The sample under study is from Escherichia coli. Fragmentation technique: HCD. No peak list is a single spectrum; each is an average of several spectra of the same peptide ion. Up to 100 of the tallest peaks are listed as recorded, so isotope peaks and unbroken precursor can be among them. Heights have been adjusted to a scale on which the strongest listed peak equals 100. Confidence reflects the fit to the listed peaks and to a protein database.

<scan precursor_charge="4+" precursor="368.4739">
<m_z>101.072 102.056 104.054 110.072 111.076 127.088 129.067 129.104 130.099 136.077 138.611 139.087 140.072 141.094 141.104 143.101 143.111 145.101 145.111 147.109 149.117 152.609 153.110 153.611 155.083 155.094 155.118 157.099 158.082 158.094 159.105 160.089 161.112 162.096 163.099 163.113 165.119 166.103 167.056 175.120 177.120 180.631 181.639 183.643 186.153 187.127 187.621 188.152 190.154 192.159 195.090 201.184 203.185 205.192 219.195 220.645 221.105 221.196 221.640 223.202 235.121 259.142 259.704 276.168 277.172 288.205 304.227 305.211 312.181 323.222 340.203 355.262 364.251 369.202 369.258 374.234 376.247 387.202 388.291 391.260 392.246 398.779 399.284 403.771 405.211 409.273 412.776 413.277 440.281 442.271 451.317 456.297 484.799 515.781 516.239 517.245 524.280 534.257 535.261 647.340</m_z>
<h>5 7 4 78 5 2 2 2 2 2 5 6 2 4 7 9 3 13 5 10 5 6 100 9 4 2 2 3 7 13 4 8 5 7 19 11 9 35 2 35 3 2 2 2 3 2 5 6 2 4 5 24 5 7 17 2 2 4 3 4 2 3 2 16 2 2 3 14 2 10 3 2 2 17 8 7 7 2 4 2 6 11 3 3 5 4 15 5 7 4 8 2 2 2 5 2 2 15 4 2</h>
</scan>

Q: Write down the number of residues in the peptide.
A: It has 7 residues.

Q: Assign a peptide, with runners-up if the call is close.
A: (+304.21)-SK(+304.21)IEETR
Probability correct: 99%

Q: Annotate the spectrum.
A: 175.120 -> y1+ | 276.168 -> y2+ | 412.776 -> b2++ | 534.257 -> y4+ | 305.211 -> tag ion | 158.094 -> y1-NH3+ | 102.056 -> immonium E | 392.246 -> b1+ | 516.239 -> y4-H2O+ | 413.277 -> b2++ 13C | 405.211 -> y3+ | 535.261 -> y4+ 13C | 403.771 -> b2-H2O++ | 259.142 -> y2-NH3+ | 277.172 -> y2+ 13C | 647.340 -> y5+ | 364.251 -> a1+ | 517.245 -> y4-H2O+ 13C | 387.202 -> y3-H2O+

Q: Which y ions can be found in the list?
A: y1, y2, y3, y4 and y5.